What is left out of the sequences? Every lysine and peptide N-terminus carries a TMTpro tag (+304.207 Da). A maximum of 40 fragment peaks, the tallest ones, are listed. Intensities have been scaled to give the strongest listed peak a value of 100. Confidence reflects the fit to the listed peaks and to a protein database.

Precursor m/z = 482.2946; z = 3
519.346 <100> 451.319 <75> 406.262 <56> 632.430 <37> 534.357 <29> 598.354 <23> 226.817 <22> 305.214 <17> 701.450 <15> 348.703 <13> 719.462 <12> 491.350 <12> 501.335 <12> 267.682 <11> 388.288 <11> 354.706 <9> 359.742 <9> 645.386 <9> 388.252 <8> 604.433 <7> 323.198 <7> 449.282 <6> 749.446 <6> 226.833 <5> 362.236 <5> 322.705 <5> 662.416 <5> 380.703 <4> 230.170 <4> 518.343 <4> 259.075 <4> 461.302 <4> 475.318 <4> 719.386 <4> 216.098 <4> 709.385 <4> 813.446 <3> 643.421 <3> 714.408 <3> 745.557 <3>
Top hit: TILSQM[Oxidation]K, probability 99%
Mods: oxidation on M6
Formula: C51[13C]14H115N11[15N]4O18S
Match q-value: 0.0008
Source protein: Uncharacterized protein (Bd1937, Q6MLR9)
Location: 410-416
Organism: Bdellovibrio bacteriovorus
Observed mass: 1443.862 Da
Order taken from the database: none
Peak annotations:
- SQ internal, 216.10
- whole tag, 305.21
- b(1), 406.26
- y(1), 451.32
- a(2), 491.35
- b(2)-H2O, 501.34
- b(2), 519.35
- y(2)-CH4SO, 534.36
- y(2), 598.35
- a(3), 604.43
- b(3), 632.43
- y(3)-CH4SO, 662.42
- b(4)-H2O, 701.45
- y(3)-NH3, 709.39
- b(4), 719.46
- y(4)-CH4SO, 749.45
- y(4), 813.45

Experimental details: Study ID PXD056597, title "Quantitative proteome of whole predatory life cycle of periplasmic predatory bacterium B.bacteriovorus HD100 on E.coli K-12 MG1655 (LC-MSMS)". The analysed material came from Bdellovibrio bacteriovorus HD100. Sample conditions: strain: HD100 and K-12 MG1655; material: cell pellet; genotype: wild type; medium: Ca/HEPES buffer. Enzymatic digestion was performed using trypsin. For these measurements the instrument was Orbitrap Fusion Lumos.